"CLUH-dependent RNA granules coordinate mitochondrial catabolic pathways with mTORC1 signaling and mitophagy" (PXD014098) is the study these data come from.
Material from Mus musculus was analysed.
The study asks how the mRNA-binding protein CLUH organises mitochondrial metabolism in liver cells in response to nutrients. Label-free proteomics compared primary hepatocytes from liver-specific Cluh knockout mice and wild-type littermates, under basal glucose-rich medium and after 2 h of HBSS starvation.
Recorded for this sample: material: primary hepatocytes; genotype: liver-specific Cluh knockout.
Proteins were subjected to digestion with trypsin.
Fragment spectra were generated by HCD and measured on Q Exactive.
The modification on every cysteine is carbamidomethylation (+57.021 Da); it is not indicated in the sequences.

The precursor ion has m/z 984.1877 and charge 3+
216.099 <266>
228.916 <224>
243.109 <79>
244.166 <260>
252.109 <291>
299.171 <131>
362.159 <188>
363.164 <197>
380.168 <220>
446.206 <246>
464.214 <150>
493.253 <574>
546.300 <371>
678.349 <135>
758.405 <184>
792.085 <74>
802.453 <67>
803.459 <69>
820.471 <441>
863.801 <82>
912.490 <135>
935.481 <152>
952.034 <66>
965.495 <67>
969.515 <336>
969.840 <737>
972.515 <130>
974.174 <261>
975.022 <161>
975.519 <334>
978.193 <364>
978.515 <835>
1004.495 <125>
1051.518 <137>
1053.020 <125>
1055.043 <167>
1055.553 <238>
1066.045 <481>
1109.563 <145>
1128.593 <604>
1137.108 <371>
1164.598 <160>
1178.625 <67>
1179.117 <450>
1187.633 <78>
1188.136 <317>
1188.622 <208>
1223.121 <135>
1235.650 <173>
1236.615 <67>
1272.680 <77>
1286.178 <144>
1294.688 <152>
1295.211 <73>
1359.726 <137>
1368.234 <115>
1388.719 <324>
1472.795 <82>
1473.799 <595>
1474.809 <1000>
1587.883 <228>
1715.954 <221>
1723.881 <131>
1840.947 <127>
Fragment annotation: 820.47 [y7], 546.30 [y9^2 +RD], 952.03 [y16^2], 1137.11 [y20^2], 1187.63 [y21^2 +T], 1294.69 [y23^2 +TI], 1368.23 [y24^2 +F], 912.49 [y24^3], 216.10 [b2 +SQ], 363.16 [b3 +F], 464.21 [b4 +T], 678.35 [b6 +IT], 1066.05 [b19^2], 1388.72 [b25^2], 1128.59 [y20-NH3^2], 1178.63 [y21-H2O^2], 1179.12 [y21-NH3^2], 1235.65 [y22-NH3^2], 1286.18 [y23-NH3^2], 1359.73 [y24-NH3^2], 446.21 [b4-H2O], 978.19 [p-H2O^3], 978.52 [p-NH3^3]
Assignment: SQFTITPGSEQIRATIERDGYAQILR, probability 90%
Modifications: none; Chemical formula: C128H208N38O42; Intensity explained: 41%; Order not fixed by the main ion series: S1-Q2, P7-E10, Q11-E17, R18-D19, G20-L25